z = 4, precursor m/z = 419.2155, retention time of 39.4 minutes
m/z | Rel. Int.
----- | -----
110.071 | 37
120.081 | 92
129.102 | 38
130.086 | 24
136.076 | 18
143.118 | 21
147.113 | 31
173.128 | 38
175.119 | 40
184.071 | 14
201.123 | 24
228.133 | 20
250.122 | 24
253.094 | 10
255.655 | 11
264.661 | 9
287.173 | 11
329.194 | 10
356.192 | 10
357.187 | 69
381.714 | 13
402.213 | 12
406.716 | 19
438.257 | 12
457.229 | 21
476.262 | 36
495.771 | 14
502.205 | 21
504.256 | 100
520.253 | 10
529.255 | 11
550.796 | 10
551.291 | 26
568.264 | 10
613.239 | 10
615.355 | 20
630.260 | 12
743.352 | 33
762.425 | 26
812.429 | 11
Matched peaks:
m/z 147.113: y1+ +K
m/z 250.122: y2+ +C
m/z 502.205: y4+ +HD
m/z 630.260: y5+ +Q
m/z 743.352: y6+ +L
m/z 457.229: y8++ +GL
m/z 529.255: y10++ +GS
m/z 357.187: b3+ +RAE
m/z 504.256: b4+ +F
m/z 129.102: y1-H2O+
m/z 130.086: y1-NH3+
m/z 613.239: y5-NH3+
m/z 520.253: y10-H2O++
m/z 329.194: a3+
m/z 476.262: a4+
m/z 253.094: internal HD
m/z 110.071: Imm-H
m/z 120.081: Imm-F
Candidate: RAEFLGSGLLQHDCK (0.99)
Modified residues: none | Formula: C72H116N22O22S | Calculated monoisotopic mass: 1672.8355 Da | Intensity explained: 60% | Backbone bonds with an ion: 9 of 14 | Neutral mass: 1672.833 Da | Order taken from the database: R1-E3, G6-S7, G8-L9, H12-D13

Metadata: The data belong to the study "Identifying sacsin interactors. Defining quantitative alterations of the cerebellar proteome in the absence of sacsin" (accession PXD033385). The study covers Homo sapiens and Mus musculus. Conditions of this sample: strain: C57BL/6; material: cerebellum; genotype: Sacs knockout; extract: whole tissue lysate (8 M urea); method: Orbitrap Exploris 480. The protein sample was treated with trypsin for digestion. Fragmentation mode: HCD.